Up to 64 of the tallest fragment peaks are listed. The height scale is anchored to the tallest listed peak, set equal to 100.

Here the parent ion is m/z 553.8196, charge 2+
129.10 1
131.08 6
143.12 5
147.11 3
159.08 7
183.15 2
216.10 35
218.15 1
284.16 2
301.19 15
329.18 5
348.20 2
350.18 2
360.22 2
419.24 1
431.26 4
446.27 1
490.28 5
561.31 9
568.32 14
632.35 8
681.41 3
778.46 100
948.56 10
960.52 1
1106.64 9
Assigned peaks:
mz,ion
147.11,y1+ +K
218.15,y2+ +A
360.22,y4+ +AA
431.26,y5+ +A
568.32,y6+ +H
681.41,y7+ +I
778.46,y8+ +P
446.27,y9++ +L
948.56,y10+ +G
159.08,b2+ +SA
216.10,b3+ +G
329.18,b4+ +L
960.52,b11+
129.10,y1-H2O+
131.08,a2+
301.19,a4+
1106.64,precursor+
348.20,PIH internal
419.24,PIHA internal
490.28,PIHAA internal
561.31,PIHAAA internal
Potential peptides: {"SAGLPIHAAAAK": "very strong, 99%"}
Calculated mass: 1105.6244 Da
Error: +0.2 ppm
Bond coverage: 9 of 11
Protein: Titin-like (LOC113501661, A0A7E5WD45)
Location: 440-451
Precursor neutral mass: 1105.625 Da

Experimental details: Species in the dataset: Spodoptera frugiperda and Trichoplusia ni. The digest was prepared with trypsin. Fragment peaks have been charge-reduced to 1+ wherever their charge could be determined.